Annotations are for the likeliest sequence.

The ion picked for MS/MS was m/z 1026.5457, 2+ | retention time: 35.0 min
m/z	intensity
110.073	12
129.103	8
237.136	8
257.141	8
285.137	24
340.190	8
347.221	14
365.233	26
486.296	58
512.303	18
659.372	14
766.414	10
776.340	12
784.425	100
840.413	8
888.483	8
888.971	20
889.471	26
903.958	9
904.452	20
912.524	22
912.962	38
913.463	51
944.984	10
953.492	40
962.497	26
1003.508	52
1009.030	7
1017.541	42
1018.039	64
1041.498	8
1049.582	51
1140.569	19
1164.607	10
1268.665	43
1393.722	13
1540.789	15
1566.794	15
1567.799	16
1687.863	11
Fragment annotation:
| m/z | ion |
|---|---|
| 486.30 | y4 |
| 784.43 | y7 +PSN |
| 912.52 | y8 +K |
| 1049.58 | y9 +H |
| 1164.61 | y10 +D |
| 1393.72 | y12 +TQ |
| 1540.79 | y13 +F |
| 1687.86 | y14 +F |
| 912.96 | y15(2+) +H |
| 962.50 | y16(2+) +V |
| 365.23 | b3 +KVH |
| 512.30 | b4 +F |
| 659.37 | b5 +F |
| 888.48 | b7 +TQ |
| 1003.51 | b8 +D |
| 1140.57 | b9 +H |
| 1268.67 | b10 +K |
| 1566.79 | b13 +PSN |
| 888.97 | b15(2+) +PL |
| 953.49 | b16(2+) +E |
| 129.10 | y1-18 |
| 766.41 | y7-18 |
| 903.96 | y15-18(2+) |
| 904.45 | y15-17(2+) |
| 347.22 | b3-18 |
| 944.98 | b16-17(2+) |
| 1017.54 | precursor-18(2+) |
| 1018.04 | precursor-17(2+) |
| 237.14 | internal-VH |
| 257.14 | internal-HF-28 |
| 285.14 | internal-HF |
| 340.19 | internal-PLE |
| 110.07 | imm H |
| 889.47 | b15(2+) M+1 |
| 913.46 | y15(2+) M+1 |
| 1567.80 | b13 M+1 |
Candidate: KVHFFTQDHKPSNPLEK - 0.99
Mass error: +8.8 ppm
Intensity explained: 96%
Source protein: Protein phosphatase 1A (PPM1A, P35813)
Residues: 156-172
Organism: Homo sapiens
Order not shown by the fragments: T6-Q7, P11-N13, P14-L15

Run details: The sample was sourced from Homo sapiens. The proteins were cleaved with trypsin. The fragmentation method was HCD.